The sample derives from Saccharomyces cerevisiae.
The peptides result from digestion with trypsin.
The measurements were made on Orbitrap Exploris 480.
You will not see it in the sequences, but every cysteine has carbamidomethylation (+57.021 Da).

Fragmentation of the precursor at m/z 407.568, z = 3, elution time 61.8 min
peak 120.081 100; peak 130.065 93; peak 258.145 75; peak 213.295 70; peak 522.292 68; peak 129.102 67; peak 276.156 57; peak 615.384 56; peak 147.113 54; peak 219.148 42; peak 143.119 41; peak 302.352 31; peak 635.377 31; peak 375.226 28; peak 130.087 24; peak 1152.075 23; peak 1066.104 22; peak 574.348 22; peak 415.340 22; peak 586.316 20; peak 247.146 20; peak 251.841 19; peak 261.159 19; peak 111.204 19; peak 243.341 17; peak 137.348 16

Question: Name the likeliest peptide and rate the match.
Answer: TKNELIFVEK
Probability correct: 99%

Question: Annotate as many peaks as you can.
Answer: F immonium = 120.081 | y1-H2O = 129.102 | y1-NH3 = 130.087 | y1 = 147.113 | int(FV-CO) = 219.148 | int(FV) = 247.146 | y2-H2O = 258.145 | int(IF) = 261.159 | y2 = 276.156 | y3 = 375.226 | y4 = 522.292 | b5 = 586.316 | y5 = 635.377